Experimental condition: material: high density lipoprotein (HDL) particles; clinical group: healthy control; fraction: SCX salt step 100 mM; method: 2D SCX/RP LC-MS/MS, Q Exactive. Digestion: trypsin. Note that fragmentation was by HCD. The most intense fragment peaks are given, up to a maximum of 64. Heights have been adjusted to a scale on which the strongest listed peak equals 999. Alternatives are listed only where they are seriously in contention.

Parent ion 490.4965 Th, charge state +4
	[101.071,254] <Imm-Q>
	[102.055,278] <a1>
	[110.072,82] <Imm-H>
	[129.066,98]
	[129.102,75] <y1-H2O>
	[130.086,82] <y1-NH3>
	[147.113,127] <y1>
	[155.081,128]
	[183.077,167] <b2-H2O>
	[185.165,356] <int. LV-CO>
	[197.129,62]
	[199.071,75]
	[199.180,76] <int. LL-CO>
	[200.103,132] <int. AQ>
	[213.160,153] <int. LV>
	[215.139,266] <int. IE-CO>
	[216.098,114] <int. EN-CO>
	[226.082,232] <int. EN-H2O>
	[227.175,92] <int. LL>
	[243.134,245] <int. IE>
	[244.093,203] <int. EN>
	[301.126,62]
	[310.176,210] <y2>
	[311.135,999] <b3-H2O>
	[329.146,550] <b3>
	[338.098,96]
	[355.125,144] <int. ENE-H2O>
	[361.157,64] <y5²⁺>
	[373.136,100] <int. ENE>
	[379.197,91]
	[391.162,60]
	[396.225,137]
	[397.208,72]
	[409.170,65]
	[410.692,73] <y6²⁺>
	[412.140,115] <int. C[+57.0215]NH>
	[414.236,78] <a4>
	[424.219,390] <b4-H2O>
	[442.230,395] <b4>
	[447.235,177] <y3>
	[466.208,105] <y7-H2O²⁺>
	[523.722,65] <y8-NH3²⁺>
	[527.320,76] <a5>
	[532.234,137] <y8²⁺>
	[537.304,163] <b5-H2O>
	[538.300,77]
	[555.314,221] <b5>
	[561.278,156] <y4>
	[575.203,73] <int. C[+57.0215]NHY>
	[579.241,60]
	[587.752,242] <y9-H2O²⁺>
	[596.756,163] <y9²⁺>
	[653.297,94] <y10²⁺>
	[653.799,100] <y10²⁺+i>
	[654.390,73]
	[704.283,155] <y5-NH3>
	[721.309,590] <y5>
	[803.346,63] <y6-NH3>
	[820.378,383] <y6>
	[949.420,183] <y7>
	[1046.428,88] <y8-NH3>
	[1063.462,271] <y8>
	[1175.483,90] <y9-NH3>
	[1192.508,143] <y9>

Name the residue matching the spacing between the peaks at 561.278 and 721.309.
Peak-to-peak difference 160.031; matches cysteine (C) with carbamidomethylation, residue mass 160.031.

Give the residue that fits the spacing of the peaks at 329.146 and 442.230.
A difference of 113.084 is observed; it matches leucine or isoleucine (L/I), residue mass 113.084.

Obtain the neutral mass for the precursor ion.
1957.957 Da, the result of (m/z minus 1.00728) times 4.

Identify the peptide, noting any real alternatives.
EAQLLVIENEVC[+57.0215]NHYK (near certain)

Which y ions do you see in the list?
y1, y2, y3, y4, y5, y6, y7, y8, y9 and y10.